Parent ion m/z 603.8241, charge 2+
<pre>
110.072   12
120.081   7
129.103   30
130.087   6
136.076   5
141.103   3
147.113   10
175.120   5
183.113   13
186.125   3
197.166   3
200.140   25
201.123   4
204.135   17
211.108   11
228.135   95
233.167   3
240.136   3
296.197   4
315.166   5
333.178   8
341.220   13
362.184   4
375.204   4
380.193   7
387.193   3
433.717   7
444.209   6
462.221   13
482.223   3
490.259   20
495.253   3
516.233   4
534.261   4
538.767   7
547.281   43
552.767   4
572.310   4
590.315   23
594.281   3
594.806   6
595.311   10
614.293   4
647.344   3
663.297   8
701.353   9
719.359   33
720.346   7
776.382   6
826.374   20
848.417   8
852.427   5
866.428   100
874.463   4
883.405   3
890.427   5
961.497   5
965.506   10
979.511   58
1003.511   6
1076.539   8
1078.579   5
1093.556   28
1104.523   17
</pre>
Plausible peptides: {"INIFEKEEGK": 0.99}
Elemental formula: C54H87N13O18; Theoretical neutral mass: 1205.6292 Da; Explained intensity: 77%; Protein: O-phosphoserine--tRNA(Cys) ligase (sepS, Q6LZE1); Neutral mass: 1205.634 Da; Residues whose order the peaks leave open: none
Peak assignments: 147.113 [y1]; 204.135 [y2]; 333.178 [y3]; 462.221 [y4]; 590.315 [y5]; 719.359 [y6]; 866.428 [y7]; 433.717 [y7++]; 979.511 [y8]; 490.259 [y8++]; 1093.556 [y9]; 547.281 [y9++]; 228.135 [b2]; 341.220 [b3]; 874.463 [b7]; 1003.511 [b8]; 129.103 [y1-H2O]; 130.087 [y1-NH3]; 186.125 [y2-H2O]; 315.166 [y3-H2O]; 444.209 [y4-H2O]; 572.310 [y5-H2O]; 701.353 [y6-H2O]; 848.417 [y7-H2O]; 961.497 [y8-H2O]; 538.767 [y9-NH3++]; 211.108 [b2-NH3]; 200.140 [a2]; 595.311 [prec-NH3++]; 375.204 [int(NIF)]; 516.233 [int(EKEE)]; 534.261 [int(FEKE)]; 120.081 [immonium F]

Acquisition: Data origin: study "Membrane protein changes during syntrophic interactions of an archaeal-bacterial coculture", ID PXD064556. The study's record names Nitratidesulfovibrio vulgaris str. Hildenborough and Methanococcus maripaludis S2. Digest: trypsin. Instrument: Orbitrap Exploris 480, HCD.